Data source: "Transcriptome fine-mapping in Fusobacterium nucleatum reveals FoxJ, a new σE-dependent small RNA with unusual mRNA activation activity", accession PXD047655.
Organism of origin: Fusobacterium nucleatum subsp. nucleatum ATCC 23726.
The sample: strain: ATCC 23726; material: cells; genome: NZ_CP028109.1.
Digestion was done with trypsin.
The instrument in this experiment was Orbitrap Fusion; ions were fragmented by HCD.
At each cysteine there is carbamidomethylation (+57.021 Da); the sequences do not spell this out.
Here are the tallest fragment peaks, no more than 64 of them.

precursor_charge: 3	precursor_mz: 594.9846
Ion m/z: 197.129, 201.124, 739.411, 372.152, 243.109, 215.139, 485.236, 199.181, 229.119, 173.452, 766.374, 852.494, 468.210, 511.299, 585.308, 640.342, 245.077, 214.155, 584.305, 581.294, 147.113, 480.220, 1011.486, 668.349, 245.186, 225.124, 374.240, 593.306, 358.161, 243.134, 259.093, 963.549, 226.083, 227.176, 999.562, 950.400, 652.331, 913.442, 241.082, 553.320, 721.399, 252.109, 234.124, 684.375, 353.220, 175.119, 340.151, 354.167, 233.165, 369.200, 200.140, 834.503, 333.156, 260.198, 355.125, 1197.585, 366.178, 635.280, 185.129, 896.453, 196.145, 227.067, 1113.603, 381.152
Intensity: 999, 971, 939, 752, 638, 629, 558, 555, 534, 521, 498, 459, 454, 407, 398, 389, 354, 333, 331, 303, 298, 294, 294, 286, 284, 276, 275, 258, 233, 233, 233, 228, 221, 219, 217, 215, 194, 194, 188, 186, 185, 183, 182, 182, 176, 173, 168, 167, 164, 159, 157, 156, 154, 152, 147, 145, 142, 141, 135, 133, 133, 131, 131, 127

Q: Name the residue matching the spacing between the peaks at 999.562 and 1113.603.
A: The match is asparagine (N): gap 114.041, residue mass 114.043.

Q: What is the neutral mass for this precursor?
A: (m/z − 1.00728) × 3 = 1781.932 Da.

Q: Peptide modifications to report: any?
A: Negative.

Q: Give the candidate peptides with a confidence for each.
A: QIEDLANFIVEHNIK
Match probability: 99%

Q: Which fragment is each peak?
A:
ion	m/z
y1	147.113
a2	214.155
b2-NH3	225.124
y2	260.198
ANF internal	333.156
IED-H2O internal	340.151
b3-NH3	354.167
IED internal	358.161
VEH internal	366.178
y3	374.240
EHN internal	381.152
b4-H2O	468.210
VEHN internal	480.220
y4	511.299
b5-H2O	581.294
y5	640.342
b6-H2O	652.331
y6-H2O	721.399
y6	739.411
b7-H2O	766.374
y7	852.494
b8-H2O	913.442
y8	999.562
y9	1113.603

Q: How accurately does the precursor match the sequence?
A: By calculation the m/z is 594.9843, which means an error of +0.4 ppm.